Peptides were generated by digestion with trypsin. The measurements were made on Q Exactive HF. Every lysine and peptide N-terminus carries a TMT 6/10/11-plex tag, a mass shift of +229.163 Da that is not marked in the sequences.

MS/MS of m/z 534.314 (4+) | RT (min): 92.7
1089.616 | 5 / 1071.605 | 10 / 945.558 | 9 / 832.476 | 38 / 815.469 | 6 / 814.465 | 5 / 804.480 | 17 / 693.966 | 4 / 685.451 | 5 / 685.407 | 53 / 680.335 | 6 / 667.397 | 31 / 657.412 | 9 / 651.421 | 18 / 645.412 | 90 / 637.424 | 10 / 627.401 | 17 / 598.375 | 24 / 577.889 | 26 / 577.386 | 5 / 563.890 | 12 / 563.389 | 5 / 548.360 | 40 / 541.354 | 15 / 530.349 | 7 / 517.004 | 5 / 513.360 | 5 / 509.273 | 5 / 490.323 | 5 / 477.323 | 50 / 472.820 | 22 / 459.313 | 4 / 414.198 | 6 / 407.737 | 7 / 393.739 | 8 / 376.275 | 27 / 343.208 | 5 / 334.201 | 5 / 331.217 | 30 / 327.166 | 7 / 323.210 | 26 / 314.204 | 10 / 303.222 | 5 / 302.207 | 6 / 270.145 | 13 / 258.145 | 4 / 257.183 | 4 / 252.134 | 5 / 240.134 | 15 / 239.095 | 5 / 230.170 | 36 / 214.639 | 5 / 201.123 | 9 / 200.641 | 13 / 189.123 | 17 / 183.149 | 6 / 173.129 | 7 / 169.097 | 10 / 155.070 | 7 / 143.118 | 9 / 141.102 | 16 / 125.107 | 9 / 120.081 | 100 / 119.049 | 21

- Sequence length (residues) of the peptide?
  Number of residues: 17.

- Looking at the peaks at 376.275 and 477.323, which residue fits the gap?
  A residue mass of 101.048, that of threonine (T), matches the observed gap of 101.048.

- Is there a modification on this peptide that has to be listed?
  None.

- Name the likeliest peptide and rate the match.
  TPIGSFLGSLSSLPATK, 0.99

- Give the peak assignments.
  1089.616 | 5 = b9 / 1071.605 | 10 = b9-H2O / 945.558 | 9 = b7 / 832.476 | 38 = b6 / 815.469 | 6 = ? / 814.465 | 5 = b6-H2O / 804.480 | 17 = a6 / 693.966 | 4 = ? / 685.451 | 5 = ? / 685.407 | 53 = b5 / 680.335 | 6 = ? / 667.397 | 31 = b5-H2O / 657.412 | 9 = a5 / 651.421 | 18 = ? / 645.412 | 90 = y4 / 637.424 | 10 = ? / 627.401 | 17 = y4-H2O / 598.375 | 24 = b4 / 577.889 | 26 = ? / 577.386 | 5 = ? / 563.890 | 12 = ? / 563.389 | 5 = ? / 548.360 | 40 = y3 / 541.354 | 15 = b3 / 530.349 | 7 = y3-H2O / 517.004 | 5 = ? / 513.360 | 5 = a3 / 509.273 | 5 = ? / 490.323 | 5 = ? / 477.323 | 50 = y2 / 472.820 | 22 = ? / 459.313 | 4 = y2-H2O / 414.198 | 6 = ? / 407.737 | 7 = ? / 393.739 | 8 = ? / 376.275 | 27 = y1 / 343.208 | 5 = ? / 334.201 | 5 = ? / 331.217 | 30 = b1 / 327.166 | 7 = ? / 323.210 | 26 = y4++ / 314.204 | 10 = y4-H2O++ / 303.222 | 5 = a1 / 302.207 | 6 = ? / 270.145 | 13 = internal PAT / 258.145 | 4 = internal IGS / 257.183 | 4 = ? / 252.134 | 5 = internal PAT-H2O / 240.134 | 15 = internal IGS-H2O / 239.095 | 5 = ? / 230.170 | 36 = cleaved tag / 214.639 | 5 = ? / 201.123 | 9 = internal SL / 200.641 | 13 = ? / 189.123 | 17 = ? / 183.149 | 6 = ? / 173.129 | 7 = internal SL-CO / 169.097 | 10 = internal PA / 155.070 | 7 = ? / 143.118 | 9 = ? / 141.102 | 16 = internal PA-CO / 125.107 | 9 = ? / 120.081 | 100 = imm F / 119.049 | 21 = ?

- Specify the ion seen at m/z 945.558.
  The ion b7 accounts for m/z 945.558: the first 7 residues (TPIGSFL), charge 1+.